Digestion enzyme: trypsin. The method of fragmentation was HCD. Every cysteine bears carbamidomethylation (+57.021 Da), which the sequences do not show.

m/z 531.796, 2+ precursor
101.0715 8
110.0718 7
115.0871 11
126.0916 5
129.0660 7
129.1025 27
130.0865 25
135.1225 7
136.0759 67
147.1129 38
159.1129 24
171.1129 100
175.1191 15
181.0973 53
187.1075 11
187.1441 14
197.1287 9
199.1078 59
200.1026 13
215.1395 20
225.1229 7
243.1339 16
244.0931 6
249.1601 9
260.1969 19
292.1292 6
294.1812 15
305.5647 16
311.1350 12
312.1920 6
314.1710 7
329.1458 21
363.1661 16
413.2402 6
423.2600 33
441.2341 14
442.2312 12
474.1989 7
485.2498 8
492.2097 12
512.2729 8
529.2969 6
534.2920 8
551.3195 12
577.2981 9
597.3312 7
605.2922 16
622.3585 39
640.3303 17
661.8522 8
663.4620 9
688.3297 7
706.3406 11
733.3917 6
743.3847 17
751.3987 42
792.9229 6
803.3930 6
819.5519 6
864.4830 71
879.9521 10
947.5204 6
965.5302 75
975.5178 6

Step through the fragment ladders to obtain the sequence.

The neutral mass of the precursor (m/z 531.796, 2+) is 1061.577 Da.

Take water plus a proton (19.018) as the start and read the y series from the C-terminus:
y1 147.1129: +128.0951 = K
y2 260.1969: +113.0840 = L/I
y3 423.2600: +163.0631 = Y
y4 551.3195: +128.0595 = Q
y5 622.3585: +71.0390 = A
y6 751.3987: +129.0402 = E
y7 864.4830: +113.0843 = L/I
y8 965.5302: +101.0472 = T
Last y -> MH+ (whole peptide): 97.05 = P

Stepping through the b ions from the N-terminus, beginning from a proton (1.007):
b2 199.1078: +198.1005 = a mass that would fit P + T
b3 312.1920: +113.0842 = L/I
b4 441.2341: +129.0421 = E
b5 512.2729: +71.0388 = A
b6 640.3303: +128.0574 = Q
b7 803.3930: +163.0627 = Y
MH+ - H2O - last b ion: 241.18 = a mass that would fit K + L/I

Peptide matched to the spectrum: PTLEAQYIK, computed mass 1061.576 Da. The masses do not tell L from I, so that choice is not read from the ladders.

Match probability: 99%
Interpreted peaks: Imm-Q 101.0715 | y1-H2O 129.1025 | y1-NH3 130.0865 | Imm-Y 136.0759 | y1 147.1129 | a2 171.1129 | b2-H2O 181.0973 | internal TL-CO 187.1441 | internal TL-H2O 197.1287 | b2 199.1078 | internal AQ 200.1026 | internal TL 215.1395 | internal LE-H2O 225.1229 | internal LE 243.1339 | y2 260.1969 | internal QY 292.1292 | b3-H2O 294.1812 | internal EAQ-H2O 311.1350 | b3 312.1920 | internal LEA 314.1710 | internal EAQ 329.1458 | internal AQY 363.1661 | a4 413.2402 | y3 423.2600 | b4 441.2341 | internal LEAQ 442.2312 | internal EAQY 492.2097 | b5 512.2729 | y4-NH3 534.2920 | y4 551.3195 | y5 622.3585 | b6 640.3303 | y6-H2O 733.3917 | y6 751.3987 | b7 803.3930 | y7 864.4830 | y8-H2O 947.5204 | y8 965.5302